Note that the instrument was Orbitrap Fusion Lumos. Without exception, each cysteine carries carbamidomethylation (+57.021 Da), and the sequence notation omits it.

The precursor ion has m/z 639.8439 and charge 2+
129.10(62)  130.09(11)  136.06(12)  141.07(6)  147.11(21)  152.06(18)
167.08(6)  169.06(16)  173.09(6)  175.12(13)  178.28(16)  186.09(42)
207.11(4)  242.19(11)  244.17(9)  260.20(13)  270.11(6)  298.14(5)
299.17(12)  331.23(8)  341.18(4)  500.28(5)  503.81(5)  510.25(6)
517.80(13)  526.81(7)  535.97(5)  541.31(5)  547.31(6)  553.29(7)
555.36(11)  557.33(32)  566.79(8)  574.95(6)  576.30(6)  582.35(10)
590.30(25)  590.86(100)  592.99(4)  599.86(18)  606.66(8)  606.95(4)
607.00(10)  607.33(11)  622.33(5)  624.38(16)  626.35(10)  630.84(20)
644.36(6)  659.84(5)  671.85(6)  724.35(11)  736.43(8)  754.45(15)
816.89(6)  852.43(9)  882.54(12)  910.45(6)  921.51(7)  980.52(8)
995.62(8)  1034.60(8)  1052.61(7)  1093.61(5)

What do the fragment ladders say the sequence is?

The neutral mass is 1277.673 Da for the 2+ precursor at m/z 639.8439.

The y series goes from the C-terminus, and its starting value is water plus a proton (19.018):
y1 147.11: +128.09 = K
y2 260.20: +113.09 = L/I
y3 331.23: +71.03 = A
y5 557.33: +226.10 = possibly E + P
y? 852.43: +295.10 = a gap of unknown composition
y? 980.52: +128.09 = K
y? 1093.61: +113.09 = L/I
Intact peptide (MH+) less the final y ion: 185.07 = possibly A + N, or G + Q

For the b series, read from the N-terminus and start from a proton (1.007):
b2 186.09: +185.08 = possibly A + N, or G + Q
b3 299.17: +113.08 = L/I
b5 555.36: +256.19 = possibly K + K

From b 555.36, y 852.43 and the neutral mass: 128.10 = K
From b 555.36, y 557.33 and the neutral mass: 167.00 = S(+79.97)

Reading, N- to C-terminus: [gap 185.08]LKKS(ph)[gap 226.10]ALK (unresolved stretches are given as masses). Any L could be I.

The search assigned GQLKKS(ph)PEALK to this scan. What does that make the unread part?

GQ weighs 185.080, for the gap of 185.08.
PE weighs 226.095, for the gap of 226.10.
The peptide's calculated mass is 1277.674 Da.

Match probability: 0.99
Assignments: 147.11: y1 +K, 260.20: y2 +L, 331.23: y3 +A, 557.33: y5 +PE, 852.43: y7 +KS(ph), 980.52: y8 +K, 1093.61: y9 +L, 547.31: y9^2+, 186.09: b2 +GQ, 299.17: b3 +L, 555.36: b5 +KK, 510.25: b9^2+, 566.79: b10^2+ +L, 129.10: y1-18, 130.09: y1-17, 242.19: y2-18, 626.35: y6-98, 754.45: y7-98, 882.54: y8-98, 995.62: y9-98, 169.06: b2-17, 624.38: b6-98, 921.51: b9-98, 1034.60: b10-98, 517.80: b10-98^2+, 590.86: parent-98^2+, 630.84: parent-18^2+, 298.14: PEA internal